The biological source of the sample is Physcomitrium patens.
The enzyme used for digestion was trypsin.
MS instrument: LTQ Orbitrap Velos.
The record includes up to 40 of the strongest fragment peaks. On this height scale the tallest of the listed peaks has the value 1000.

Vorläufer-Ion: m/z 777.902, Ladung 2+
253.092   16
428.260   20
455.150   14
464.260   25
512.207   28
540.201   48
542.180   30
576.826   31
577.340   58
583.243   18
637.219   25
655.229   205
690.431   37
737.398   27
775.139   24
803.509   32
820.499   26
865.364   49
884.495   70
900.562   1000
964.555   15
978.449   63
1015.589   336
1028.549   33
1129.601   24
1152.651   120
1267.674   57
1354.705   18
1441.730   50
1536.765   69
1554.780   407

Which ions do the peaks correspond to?
464.260 = y4; 577.340 = y5; 690.431 = y6; 803.509 = y7; 900.562 = y8; 1015.589 = y9; 1152.651 = y10; 576.826 = y10²⁺; 1267.674 = y11; 1354.705 = y12; 1441.730 = y13; 540.201 = b5; 655.229 = b6; 865.364 = b8; 978.449 = b9; 637.219 = b6-H2O; 512.207 = a5; 1554.780 = prec; 253.092 = internal DH; 455.150 = internal SDHD

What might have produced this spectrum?
1) [Acetyl]-ASSDHDPLLLAAFR | very strong